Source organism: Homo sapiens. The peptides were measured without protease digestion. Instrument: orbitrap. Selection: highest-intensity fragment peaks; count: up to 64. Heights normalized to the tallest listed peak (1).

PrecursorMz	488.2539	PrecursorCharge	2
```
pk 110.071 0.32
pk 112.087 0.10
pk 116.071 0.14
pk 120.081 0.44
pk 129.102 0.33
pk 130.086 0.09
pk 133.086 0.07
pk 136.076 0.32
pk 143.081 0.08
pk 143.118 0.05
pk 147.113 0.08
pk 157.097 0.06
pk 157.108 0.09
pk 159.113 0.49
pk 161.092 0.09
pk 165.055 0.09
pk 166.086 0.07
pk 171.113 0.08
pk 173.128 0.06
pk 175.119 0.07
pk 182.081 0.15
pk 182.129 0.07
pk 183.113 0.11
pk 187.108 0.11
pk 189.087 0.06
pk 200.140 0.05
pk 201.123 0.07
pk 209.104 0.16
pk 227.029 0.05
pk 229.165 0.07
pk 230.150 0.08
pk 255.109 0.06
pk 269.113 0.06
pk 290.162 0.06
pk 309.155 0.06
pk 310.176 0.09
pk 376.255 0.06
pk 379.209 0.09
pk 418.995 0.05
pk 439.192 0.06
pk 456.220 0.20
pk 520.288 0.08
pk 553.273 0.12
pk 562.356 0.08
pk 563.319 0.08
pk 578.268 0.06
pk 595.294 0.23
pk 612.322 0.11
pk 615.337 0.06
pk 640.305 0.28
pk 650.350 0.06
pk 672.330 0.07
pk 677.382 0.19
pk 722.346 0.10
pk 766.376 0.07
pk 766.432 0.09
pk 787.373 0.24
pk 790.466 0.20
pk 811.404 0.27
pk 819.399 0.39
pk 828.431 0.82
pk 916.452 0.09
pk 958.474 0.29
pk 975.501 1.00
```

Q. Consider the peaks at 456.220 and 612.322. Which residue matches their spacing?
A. gap=156.102; residue=arginine (R); residue mass=156.101

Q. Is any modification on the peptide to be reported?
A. No modifications to list.

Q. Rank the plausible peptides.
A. {"RPSDRPTF": "99%"}

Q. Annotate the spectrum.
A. 166.09 -> y1+; 520.29 -> y4+; 722.35 -> y6+; 819.40 -> y7+; 456.22 -> b4+; 612.32 -> b5+; 309.16 -> y5-H2O++; 439.19 -> b4-NH3+; 595.29 -> b5-NH3+; 975.50 -> precursor+; 112.09 -> imm(R-NH3); 120.08 -> imm(F)